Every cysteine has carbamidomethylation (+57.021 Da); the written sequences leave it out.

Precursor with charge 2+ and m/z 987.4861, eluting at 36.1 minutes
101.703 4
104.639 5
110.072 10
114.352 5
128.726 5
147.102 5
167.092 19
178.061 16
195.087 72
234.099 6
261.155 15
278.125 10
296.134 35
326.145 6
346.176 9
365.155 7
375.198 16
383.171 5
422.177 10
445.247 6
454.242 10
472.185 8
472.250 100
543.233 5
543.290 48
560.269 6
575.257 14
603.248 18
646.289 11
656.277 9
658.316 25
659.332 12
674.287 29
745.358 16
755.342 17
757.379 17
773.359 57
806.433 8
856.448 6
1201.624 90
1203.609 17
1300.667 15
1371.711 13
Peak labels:
mz,ion
261.155,y(3) +GGK
375.198,y(5) +GG
472.250,y(6) +P
543.290,y(7) +A
658.316,y(8) +D
757.379,y(9) +V
856.448,y(10) +V
1201.624,y(13) +PTF
1300.667,y(14) +V
1371.711,y(15) +A
195.087,b(2) +GH
296.134,b(3) +T
383.171,b(4) +S
603.248,b(6) +GY
674.287,b(7) +A
773.359,b(8) +V
278.125,b(3)-H2O
365.155,b(4)-H2O
422.177,b(5)-H2O
656.277,b(7)-H2O
755.342,b(8)-H2O
167.092,a(2)
575.257,a(6)
646.289,a(7)
745.358,a(8)
326.145,int(HTS)
346.176,int(PTF)
445.247,int(VPTF)
110.072,immonium H
Proposed peptides:
  GHTSGYAVPTFVVDAPGGGGK (prob. 99%)
Calculated mass: 1972.9643 Da
Share of listed intensity explained: 86%
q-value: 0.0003
Measured neutral mass: 1972.958 Da

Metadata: Proteolytic enzyme: trypsin. The fragmentation method was HCD, and the measurements were made on Q Exactive HF.